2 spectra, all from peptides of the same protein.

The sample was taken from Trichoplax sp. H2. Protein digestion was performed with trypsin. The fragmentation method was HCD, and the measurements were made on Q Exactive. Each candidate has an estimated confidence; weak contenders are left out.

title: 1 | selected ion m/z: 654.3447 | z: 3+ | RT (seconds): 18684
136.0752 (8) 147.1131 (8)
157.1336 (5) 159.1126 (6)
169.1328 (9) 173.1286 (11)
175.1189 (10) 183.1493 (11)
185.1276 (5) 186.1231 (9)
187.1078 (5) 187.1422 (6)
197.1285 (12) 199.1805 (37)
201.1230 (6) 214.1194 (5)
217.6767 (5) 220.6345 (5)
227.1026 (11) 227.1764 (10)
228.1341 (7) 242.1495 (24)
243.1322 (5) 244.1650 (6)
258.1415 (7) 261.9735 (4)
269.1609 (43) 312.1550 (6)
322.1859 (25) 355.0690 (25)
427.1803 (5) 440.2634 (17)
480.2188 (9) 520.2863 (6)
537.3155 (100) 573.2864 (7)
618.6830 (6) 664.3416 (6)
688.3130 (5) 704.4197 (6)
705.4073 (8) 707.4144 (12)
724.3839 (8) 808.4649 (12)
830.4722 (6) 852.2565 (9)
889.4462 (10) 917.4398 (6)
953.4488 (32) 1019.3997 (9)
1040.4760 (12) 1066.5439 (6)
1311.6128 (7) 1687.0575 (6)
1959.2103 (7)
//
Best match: DNHLLANFDLTGIPPAPR [0.99]
Peak identities: y1 (175.1189) | y4^2 (220.6345) | y5^2 (269.1609) | y4 (440.2634) | b4 (480.2188) | y5-NH3 (520.2863) | y5 (537.3155) | b6 (664.3416) | y7 (707.4144) | y8 (808.4649) | b9 (1040.4760) | b12 (1311.6128)

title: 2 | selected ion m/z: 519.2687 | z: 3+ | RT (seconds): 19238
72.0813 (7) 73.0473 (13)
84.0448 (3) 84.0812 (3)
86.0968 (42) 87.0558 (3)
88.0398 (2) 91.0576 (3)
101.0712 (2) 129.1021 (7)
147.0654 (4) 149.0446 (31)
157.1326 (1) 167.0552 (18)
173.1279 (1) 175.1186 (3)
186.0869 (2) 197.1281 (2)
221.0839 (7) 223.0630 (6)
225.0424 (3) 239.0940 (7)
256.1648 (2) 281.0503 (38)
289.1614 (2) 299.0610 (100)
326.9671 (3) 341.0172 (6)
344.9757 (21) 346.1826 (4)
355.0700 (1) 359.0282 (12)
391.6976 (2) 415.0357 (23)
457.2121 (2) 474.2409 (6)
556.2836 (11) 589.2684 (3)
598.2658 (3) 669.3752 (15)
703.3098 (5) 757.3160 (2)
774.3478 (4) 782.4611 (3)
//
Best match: NGRVEIIANDQGNR [0.99]
Peak identities: imm V (72.0813) | imm E-H2O (84.0448) | imm L/I (86.0968) | a1 (87.0558) | imm D (88.0398) | imm Q (101.0712) | y1 (175.1186) | y2 (289.1614) | y3 (346.1826) | y4-NH3 (457.2121) | y4 (474.2409) | b5 (556.2836) | y5 (589.2684) | y6 (703.3098) | y7-NH3 (757.3160) | y7 (774.3478)

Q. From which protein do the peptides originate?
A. Endoplasmic reticulum chaperone BIP (TRIADDRAFT_63625, B3RNC0, Trichoplax adhaerens).

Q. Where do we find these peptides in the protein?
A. NGRVEIIANDQGNR (49-62), DNHLLANFDLTGIPPAPR (476-493).

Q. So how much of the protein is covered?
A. In residues: 32 of 666, or 5%.